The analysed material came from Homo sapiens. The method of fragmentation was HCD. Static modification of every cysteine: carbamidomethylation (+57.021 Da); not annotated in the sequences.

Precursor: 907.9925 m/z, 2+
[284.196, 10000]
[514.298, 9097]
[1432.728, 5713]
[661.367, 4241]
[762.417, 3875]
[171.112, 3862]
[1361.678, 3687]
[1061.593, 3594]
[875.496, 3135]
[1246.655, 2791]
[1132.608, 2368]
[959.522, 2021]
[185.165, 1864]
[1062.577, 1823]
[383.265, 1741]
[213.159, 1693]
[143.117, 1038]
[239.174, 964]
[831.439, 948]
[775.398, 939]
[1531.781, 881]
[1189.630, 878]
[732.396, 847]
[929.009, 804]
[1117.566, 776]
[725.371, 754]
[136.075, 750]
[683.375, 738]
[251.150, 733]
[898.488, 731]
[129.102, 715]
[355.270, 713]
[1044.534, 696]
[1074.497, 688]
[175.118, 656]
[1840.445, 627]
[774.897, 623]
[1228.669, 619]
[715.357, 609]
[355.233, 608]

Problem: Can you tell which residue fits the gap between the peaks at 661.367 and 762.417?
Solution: A difference of 101.050 is observed; it matches threonine (T), residue mass 101.048.

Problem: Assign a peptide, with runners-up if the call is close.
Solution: AVLVADGGAWLTFPNGVK
How sure: firm, 99%

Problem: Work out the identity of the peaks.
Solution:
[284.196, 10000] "b3"
[514.298, 9097] "y5"
[1432.728, 5713] "y14"
[661.367, 4241] "y6"
[762.417, 3875] "y7"
[171.112, 3862] "b2"
[1361.678, 3687] "y13"
[1061.593, 3594] "none"
[875.496, 3135] "y8"
[1246.655, 2791] "y12"
[1132.608, 2368] "y10"
[959.522, 2021] "none"
[185.165, 1864] "int. VL-CO"
[1062.577, 1823] "none"
[383.265, 1741] "b4"
[213.159, 1693] "int. VL"
[143.117, 1038] "a2"
[239.174, 964] "none"
[831.439, 948] "none"
[775.398, 939] "none"
[1531.781, 881] "y15"
[1189.630, 878] "y11"
[732.396, 847] "none"
[929.009, 804] "none"
[1117.566, 776] "none"
[725.371, 754] "none"
[136.075, 750] "none"
[683.375, 738] "b8"
[251.150, 733] "none"
[898.488, 731] "none"
[129.102, 715] "y1-H2O"
[355.270, 713] "a4"
[1044.534, 696] "y9-NH3"
[1074.497, 688] "none"
[175.118, 656] "none"
[1840.445, 627] "none"
[774.897, 623] "none"
[1228.669, 619] "none"
[715.357, 609] "none"
[355.233, 608] "none"

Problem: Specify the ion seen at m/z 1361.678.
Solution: The annotation at m/z 1361.678 is y13, which stands for the last 13 residues (DGGAWLTFPNGVK), charge 1+.

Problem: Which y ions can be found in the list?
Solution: y5, y6, y7, y8, y10, y11, y12, y13, y14 and y15.

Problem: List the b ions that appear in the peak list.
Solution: b2, b3, b4 and b8.